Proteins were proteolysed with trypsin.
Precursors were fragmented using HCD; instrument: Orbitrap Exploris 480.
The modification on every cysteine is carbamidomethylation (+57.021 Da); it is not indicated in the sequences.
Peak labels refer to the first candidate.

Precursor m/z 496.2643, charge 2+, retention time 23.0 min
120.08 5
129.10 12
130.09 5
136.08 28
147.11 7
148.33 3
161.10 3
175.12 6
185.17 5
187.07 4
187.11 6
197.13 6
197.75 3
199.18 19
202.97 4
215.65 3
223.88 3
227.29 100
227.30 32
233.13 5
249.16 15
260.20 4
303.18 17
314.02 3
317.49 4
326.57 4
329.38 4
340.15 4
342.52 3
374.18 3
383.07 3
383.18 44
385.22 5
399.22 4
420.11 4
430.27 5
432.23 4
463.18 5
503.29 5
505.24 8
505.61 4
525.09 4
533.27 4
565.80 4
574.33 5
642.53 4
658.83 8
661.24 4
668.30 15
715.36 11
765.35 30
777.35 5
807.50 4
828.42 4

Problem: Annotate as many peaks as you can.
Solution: y1 at 175.12; y2 at 303.18; y4 at 505.24; y5 at 668.30; y6 at 765.35; y6^2+ at 383.18; b5 at 574.33; y6-18^2+ at 374.18; a2 at 199.18; int PYSD at 463.18; Imm-Y at 136.08

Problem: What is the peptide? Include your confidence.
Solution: {"LIPYSDQR": 0.99}

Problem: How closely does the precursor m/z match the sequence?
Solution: Since the calculated m/z is 496.2640, the error works out to +0.6 ppm.

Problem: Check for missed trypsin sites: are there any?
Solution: Count: 0.